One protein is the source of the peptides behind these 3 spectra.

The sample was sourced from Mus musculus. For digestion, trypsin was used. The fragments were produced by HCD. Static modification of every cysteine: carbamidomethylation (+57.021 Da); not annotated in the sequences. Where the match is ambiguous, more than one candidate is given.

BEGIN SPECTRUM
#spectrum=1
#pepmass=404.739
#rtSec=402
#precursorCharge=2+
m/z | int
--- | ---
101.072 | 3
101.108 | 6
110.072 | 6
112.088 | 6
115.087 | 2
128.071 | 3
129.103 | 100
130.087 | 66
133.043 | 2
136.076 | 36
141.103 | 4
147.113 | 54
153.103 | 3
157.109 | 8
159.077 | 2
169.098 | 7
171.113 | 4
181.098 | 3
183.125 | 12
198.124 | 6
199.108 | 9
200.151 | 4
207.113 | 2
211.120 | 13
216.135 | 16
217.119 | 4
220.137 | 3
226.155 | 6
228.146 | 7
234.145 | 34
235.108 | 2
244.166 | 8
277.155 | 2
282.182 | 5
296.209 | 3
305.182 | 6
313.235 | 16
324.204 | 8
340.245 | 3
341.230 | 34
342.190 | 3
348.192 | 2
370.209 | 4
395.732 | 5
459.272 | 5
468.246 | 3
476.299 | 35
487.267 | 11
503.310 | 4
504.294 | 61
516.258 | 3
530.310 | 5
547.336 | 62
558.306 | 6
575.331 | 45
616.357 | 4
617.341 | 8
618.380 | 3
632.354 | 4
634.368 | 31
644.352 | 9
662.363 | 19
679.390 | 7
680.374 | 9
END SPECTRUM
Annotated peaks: {"y1": 147.113, "y2": 234.145, "y3": 305.182, "y4": 468.246, "b2": 228.146, "b3": 341.230, "b4": 504.294, "b5": 575.331, "b6": 662.363, "y1-18": 129.103, "y1-17": 130.087, "y2-18": 216.135, "y2-17": 217.119, "b2-17": 211.120, "b3-17": 324.204, "b4-17": 487.267, "b5-17": 558.306, "b6-18": 644.352, "a2": 200.151, "a3": 313.235, "a4": 476.299, "a5": 547.336, "a6": 634.368, "prec-18^2": 395.732, "internal AS": 159.077, "internal YA-28": 207.113, "internal YA": 235.108, "internal IY": 277.155, "internal AIY": 348.192, "K immonium": 101.108, "R-17 immonium": 112.088, "Y immonium": 136.076}
Likeliest peptide: RAIYASK
How sure: very high, 99%

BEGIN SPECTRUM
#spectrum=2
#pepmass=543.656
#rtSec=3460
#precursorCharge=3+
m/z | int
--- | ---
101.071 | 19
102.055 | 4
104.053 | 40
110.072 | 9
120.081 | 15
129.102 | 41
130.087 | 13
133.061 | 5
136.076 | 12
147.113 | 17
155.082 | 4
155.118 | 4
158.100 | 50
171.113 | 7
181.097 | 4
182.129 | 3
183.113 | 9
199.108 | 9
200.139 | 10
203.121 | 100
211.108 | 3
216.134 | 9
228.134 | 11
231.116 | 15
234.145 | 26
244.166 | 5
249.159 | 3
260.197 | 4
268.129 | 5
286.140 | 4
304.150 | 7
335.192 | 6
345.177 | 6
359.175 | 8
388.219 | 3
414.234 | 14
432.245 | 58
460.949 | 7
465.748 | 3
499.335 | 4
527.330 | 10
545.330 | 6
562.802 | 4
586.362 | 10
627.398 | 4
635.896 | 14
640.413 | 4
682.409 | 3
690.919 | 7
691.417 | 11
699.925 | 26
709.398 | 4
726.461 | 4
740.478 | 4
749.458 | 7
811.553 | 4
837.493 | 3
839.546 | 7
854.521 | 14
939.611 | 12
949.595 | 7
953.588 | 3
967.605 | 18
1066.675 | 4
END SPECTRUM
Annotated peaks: {"y1": 147.113, "y2": 234.145, "y3": 335.192, "y4": 432.245, "y5": 545.330, "y11^2": 586.362, "y12^2": 635.896, "y13^2": 699.925, "y14^2": 749.458, "b2": 231.116, "b3": 359.175, "y1-18": 129.102, "y1-17": 130.087, "y2-18": 216.134, "y4-18": 414.234, "y13-18^2": 690.919, "y13-17^2": 691.417, "a2": 203.121, "internal VA": 171.113, "internal PT-18": 181.097, "internal PT": 199.108, "internal VQ-28": 200.139, "internal VQ": 228.134, "internal PTS-18": 268.129, "internal PTS": 286.140, "Q immonium": 101.071, "M immonium": 104.053}
Likeliest peptide: MVQVASRALKIPTSK
How sure: very high, 99%

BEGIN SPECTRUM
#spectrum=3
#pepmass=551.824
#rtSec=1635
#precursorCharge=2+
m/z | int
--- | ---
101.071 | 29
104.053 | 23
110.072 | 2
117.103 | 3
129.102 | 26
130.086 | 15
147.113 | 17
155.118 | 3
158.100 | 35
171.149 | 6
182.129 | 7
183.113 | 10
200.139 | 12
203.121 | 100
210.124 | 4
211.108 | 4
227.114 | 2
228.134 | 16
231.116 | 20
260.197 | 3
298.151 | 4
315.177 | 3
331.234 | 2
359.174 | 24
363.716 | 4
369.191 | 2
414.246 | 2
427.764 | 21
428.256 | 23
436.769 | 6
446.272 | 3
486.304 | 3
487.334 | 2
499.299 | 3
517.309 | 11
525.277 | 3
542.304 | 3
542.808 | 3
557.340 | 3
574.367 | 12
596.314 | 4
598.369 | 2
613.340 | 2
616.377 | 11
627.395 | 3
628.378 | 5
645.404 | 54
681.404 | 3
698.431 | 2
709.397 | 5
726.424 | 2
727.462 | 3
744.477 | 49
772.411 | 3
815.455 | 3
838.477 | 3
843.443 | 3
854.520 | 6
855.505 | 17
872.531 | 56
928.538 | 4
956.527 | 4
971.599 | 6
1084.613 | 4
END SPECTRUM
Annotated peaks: {"y1": 147.113, "y2": 260.197, "y3": 331.234, "y4": 487.334, "y5": 574.367, "y6": 645.404, "y7": 744.477, "y8": 872.531, "y8^2": 436.769, "y9": 971.599, "y9^2": 486.304, "b2": 231.116, "b3": 359.174, "b7": 772.411, "b8": 843.443, "b9": 956.527, "y1-18": 129.102, "y1-17": 130.086, "y5-17": 557.340, "y6-18": 627.395, "y6-17": 628.378, "y8-18": 854.520, "y8-17": 855.505, "y8-18^2": 427.764, "y8-17^2": 428.256, "a2": 203.121, "a8": 815.455, "a9": 928.538, "internal VQ-28": 200.139, "internal VQ": 228.134, "internal ASR": 315.177, "internal VASR": 414.246, "Q immonium": 101.071, "M immonium": 104.053}
Likeliest peptide: MVQVASRALK
How sure: very high, 99%

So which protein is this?
Xanthine dehydrogenase/oxidase (Xdh, Q00519).

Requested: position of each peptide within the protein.
MVQVASRALK (1049-1058), MVQVASRALKIPTSK (1049-1063), RAIYASK (1254-1260).

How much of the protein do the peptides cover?
The sequence coverage is 22 of 1335 residues, equal to 2%.